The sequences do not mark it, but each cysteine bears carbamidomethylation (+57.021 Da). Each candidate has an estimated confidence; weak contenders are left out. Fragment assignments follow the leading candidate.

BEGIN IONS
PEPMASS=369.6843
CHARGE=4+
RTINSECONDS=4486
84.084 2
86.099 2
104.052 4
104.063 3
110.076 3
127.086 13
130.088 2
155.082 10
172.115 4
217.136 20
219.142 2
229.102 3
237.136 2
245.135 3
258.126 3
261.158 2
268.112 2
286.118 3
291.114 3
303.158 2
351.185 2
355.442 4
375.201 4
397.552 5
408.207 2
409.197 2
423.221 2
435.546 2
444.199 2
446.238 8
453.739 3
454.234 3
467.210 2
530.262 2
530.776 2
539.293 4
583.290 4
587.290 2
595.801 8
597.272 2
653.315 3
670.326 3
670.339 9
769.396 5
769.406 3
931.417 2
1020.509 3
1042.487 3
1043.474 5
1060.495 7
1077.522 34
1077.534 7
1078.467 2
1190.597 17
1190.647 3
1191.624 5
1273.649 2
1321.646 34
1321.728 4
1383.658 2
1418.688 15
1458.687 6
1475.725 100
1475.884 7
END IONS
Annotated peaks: 1475.725: p; 1077.522: y10; 1321.646: y12; 1190.597: y11; 1418.688: y13; 127.086: a2; 155.082: b2; 446.238: y4; 595.801: y11 2+; 1060.495: y10-NH3; 769.396: y7; 375.201: y3; 583.290: y5; 104.052: immonium M; 1020.509: y9; 286.118: b3; 670.326: y6; 229.102: int PM; 258.126: a3; 453.739: y8 2+; 530.262: y10-H2O 2+; 587.290: y11-NH3 2+; 268.112: b3-H2O; 237.136: int HV; 130.088: y1-NH3; 261.158: y2
Likeliest peptide: GPMIGNHVSHANNK (99%)
Modifications: none; Formula: C61H98N22O19S; Theoretical neutral mass: 1474.7099 Da; Precursor error: -1.2 ppm; Source protein: Large ribosomal subunit protein bL28 (rpmB, P66142); Protein positions: 11-24

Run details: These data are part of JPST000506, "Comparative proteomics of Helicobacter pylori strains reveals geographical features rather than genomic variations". Recorded for this sample: organism: Helicobacter pylori. Proteins were cut into peptides with trypsin.